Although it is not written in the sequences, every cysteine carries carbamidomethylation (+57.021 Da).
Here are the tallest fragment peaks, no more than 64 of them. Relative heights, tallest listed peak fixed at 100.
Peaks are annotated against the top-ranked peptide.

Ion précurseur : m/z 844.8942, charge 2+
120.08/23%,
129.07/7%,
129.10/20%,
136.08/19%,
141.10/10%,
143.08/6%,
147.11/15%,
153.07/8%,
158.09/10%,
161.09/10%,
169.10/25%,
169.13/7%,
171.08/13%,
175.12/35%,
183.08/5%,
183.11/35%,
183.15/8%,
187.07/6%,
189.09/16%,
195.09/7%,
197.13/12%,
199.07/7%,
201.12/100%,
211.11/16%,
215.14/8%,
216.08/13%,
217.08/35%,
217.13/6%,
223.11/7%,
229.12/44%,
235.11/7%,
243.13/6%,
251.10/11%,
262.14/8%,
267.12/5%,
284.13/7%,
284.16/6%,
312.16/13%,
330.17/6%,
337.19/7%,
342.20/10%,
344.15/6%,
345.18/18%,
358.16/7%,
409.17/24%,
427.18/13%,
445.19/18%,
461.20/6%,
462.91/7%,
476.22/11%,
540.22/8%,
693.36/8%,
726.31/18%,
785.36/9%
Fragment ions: 129.10 -> y1-H2O; 136.08 -> Imm-Y; 147.11 -> y1; 201.12 -> a2; 211.11 -> b2-H2O; 229.12 -> b2; 262.14 -> y2; 312.16 -> b3-H2O; 330.17 -> b3; 342.20 -> int(IDI); 344.15 -> int(DID); 345.18 -> y3-CH4SO; 409.17 -> y3; 427.18 -> b4-H2O; 445.19 -> b4; 476.22 -> y4-CH4SO; 540.22 -> y4; 726.31 -> y6-CH4SO
Call: EVTDIDILSYMM[Oxidation]DK
Chance of being right: 0.95
From protein: Flagellar radial spoke protein 3 (RSP3, P12759)
Position in protein: 469-482
Species: Chlamydomonas reinhardtii
Measured neutral mass: 1687.774 Da
Residues the ladder does not order: E1-V2, I5-Y10

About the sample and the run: Origin (species): Chlamydomonas reinhardtii. Sample conditions: strain: M32; genotype: wild type; material: isolated cilia. For digestion, trypsin was used. MS2 spectra: HCD, acquired on Q Exactive HF.